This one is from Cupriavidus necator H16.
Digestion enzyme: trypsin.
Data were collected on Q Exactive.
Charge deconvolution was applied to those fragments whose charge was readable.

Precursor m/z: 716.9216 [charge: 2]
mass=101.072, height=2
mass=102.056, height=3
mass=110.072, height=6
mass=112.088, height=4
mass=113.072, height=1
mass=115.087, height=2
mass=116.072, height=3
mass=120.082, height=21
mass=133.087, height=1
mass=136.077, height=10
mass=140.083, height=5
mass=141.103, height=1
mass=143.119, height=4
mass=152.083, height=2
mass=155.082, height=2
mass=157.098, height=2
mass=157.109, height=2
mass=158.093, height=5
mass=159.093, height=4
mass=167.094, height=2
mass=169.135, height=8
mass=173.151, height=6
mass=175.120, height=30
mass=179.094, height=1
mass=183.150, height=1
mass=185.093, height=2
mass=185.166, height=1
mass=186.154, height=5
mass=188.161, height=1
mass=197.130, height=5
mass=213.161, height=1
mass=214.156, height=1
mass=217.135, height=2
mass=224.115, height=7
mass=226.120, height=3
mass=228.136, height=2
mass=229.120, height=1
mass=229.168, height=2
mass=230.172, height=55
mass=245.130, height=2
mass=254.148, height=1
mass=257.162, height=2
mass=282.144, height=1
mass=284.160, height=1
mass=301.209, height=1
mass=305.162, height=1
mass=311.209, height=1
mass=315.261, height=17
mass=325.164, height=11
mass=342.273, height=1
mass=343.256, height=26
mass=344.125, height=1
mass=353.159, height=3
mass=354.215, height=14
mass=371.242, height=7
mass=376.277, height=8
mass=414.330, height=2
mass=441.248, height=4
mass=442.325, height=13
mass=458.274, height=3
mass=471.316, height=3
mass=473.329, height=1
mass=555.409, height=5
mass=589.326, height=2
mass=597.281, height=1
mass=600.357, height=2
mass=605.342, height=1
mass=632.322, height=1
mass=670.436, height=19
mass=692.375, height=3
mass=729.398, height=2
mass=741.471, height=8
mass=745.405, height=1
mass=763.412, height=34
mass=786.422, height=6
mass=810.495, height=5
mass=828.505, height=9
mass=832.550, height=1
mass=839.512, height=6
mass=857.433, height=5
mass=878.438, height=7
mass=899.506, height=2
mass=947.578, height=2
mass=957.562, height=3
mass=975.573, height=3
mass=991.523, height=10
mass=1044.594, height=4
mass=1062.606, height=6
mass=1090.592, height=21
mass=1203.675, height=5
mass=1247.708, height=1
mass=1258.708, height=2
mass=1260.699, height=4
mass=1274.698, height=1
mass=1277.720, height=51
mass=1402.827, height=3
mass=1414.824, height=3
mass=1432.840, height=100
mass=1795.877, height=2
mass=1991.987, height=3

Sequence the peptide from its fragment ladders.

The precursor sits at m/z 716.9216 with charge 2+, so the neutral mass is 1431.829 Da.

y ions, from the C-terminus, starting at water plus a proton (19.018):
y1 175.120: +156.102 = R
y3 371.242: +196.122 = a gap that may be P + V (this step gives no order)
y4 458.274: +87.032 = S
y5 605.342: +147.068 = F
y6 692.375: +87.033 = S
y7 763.412: +71.037 = A
y8 878.438: +115.026 = D
y9 991.523: +113.085 = L/I
y10 1090.592: +99.069 = V
MH+ exceeds the last y ion by 342.24, corresponding to L/I with the terminal +229.16

b ions: N-terminus first, starting mass one proton (1.007):
b1 343.256: +342.249 = L/I with the terminal +229.16
b2 442.325: +99.069 = V
b3 555.409: +113.084 = L/I
b4 670.436: +115.027 = D
b5 741.471: +71.035 = A
b6 828.505: +87.034 = S
b7 975.573: +147.068 = F
b8 1062.606: +87.033 = S
(MH+ - H2O) less the final b ion: 352.22 = a gap (residues unknown)

Combined: (+229.16)-LVLDASFS[196.122 Da]R. These steps give only the mass of each gap. Mass does not tell L from I, so L stands for either.

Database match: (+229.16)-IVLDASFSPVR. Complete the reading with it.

196.122: PV, 196.121 by calculation
The peptide's calculated mass is 1431.829 Da.

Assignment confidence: very high
Matched peaks:
m/z 1432.840: prec
m/z 230.172: cleaved tag
m/z 763.412: y7
m/z 175.120: y1
m/z 343.256: b1
m/z 120.082: imm F
m/z 1090.592: y10
m/z 670.436: b4
m/z 315.261: a1
m/z 354.215: y3-NH3
m/z 442.325: b2
m/z 991.523: y9
m/z 828.505: b6
m/z 741.471: b5
m/z 169.135: internal PV-CO
m/z 878.438: y8
m/z 371.242: y3
m/z 1062.606: b8
m/z 197.130: internal PV
m/z 810.495: b6-H2O
m/z 158.093: y1-NH3
m/z 555.409: b3
m/z 112.088: imm R-NH3
m/z 441.248: y4-NH3
m/z 1044.594: b8-H2O
m/z 458.274: y4
m/z 957.562: b7-H2O
m/z 975.573: b7
m/z 692.375: y6
m/z 257.162: y2-NH3
m/z 414.330: a2
m/z 947.578: a7
m/z 185.093: internal SP
m/z 157.109: y1-H2O
m/z 157.098: internal SP-CO
m/z 229.120: internal LD
m/z 605.342: y5
m/z 185.166: internal VL-CO
m/z 745.405: y7-H2O
m/z 284.160: internal SPV
m/z 213.161: internal VL